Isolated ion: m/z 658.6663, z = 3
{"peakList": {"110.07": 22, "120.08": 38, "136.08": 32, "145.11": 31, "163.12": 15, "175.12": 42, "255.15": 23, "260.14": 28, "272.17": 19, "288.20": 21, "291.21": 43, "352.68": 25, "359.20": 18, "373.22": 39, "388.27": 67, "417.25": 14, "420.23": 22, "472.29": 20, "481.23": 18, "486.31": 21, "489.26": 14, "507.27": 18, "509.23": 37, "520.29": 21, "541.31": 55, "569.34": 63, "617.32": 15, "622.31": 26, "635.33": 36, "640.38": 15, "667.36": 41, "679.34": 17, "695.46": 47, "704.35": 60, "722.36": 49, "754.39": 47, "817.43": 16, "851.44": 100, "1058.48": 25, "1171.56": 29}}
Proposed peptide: (itraq4)-FQSQSLSSNPSFFTPR
Confidence in the match: confident, 99%
Modified residues: an iTRAQ 4-plex tag on the N-terminus | Explained intensity: 49% | Source protein: Acrosin-binding protein (Acrbp, Q3V140) | Protein positions: 255-270 | Organism: Mus musculus
Fragment matches: {"175.12": "y(1)+", "272.17": "y(2)+", "373.22": "y(3)+", "520.29": "y(4)+", "667.36": "y(5)+", "754.39": "y(6)+", "851.44": "y(7)+", "420.23": "b(2)+", "507.27": "b(3)+", "635.33": "b(4)+", "722.36": "b(5)+", "255.15": "y(2)-NH3+", "489.26": "b(3)-H2O+", "617.32": "b(4)-H2O+", "704.35": "b(5)-H2O+", "817.43": "b(6)-H2O+", "120.08": "imm. F", "145.11": "intact tag"}

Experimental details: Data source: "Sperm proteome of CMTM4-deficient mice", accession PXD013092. Sample source (organism): Mus musculus. Recorded for this sample: material: sperm; itraq mix: Cmtm4 knockout and wild type. The peptides result from digestion with trypsin. Analysis was carried out on Q Exactive.